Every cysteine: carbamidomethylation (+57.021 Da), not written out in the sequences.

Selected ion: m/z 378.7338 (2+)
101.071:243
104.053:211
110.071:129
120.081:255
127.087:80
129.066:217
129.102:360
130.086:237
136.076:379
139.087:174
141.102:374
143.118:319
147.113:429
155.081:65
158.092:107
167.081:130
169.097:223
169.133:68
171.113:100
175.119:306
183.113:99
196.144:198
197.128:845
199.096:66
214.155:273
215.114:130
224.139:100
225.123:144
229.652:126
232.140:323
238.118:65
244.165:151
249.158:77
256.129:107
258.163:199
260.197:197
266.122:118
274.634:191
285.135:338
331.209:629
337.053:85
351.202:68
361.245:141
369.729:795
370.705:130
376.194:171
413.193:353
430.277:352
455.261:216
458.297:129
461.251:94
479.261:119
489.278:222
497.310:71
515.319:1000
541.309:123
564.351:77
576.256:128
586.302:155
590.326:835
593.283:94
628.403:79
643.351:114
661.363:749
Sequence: QIGPTLK [99%]
Mods: none
Formula: C34H61N9O10
Error: -1.4 ppm
Explained intensity: 32%
Backbone bonds with an ion: 6 of 6
Precursor neutral mass: 755.453 Da
Order not fixed by the main ion series: none
Ions assigned: 147.113 y1 +K; 260.197 y2 +L; 361.245 y3 +T; 458.297 y4 +P; 229.652 y4^2+; 515.319 y5 +G; 258.163 y5^2+; 628.403 y6 +I; 129.102 y1-H2O; 130.086 y1-NH3; 497.310 y5-H2O; 249.158 y5-H2O^2+; 224.139 b2-H2O; 225.123 b2-NH3; 479.261 b5-H2O; 101.071 a1; 214.155 a2; 369.729 precursor-H2O^2+; 238.118 int. GPT-H2O; 256.129 int. GPT

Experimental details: The sample was digested using trypsin. Instrument used: Orbitrap Exploris 480. Fragmentation used: HCD.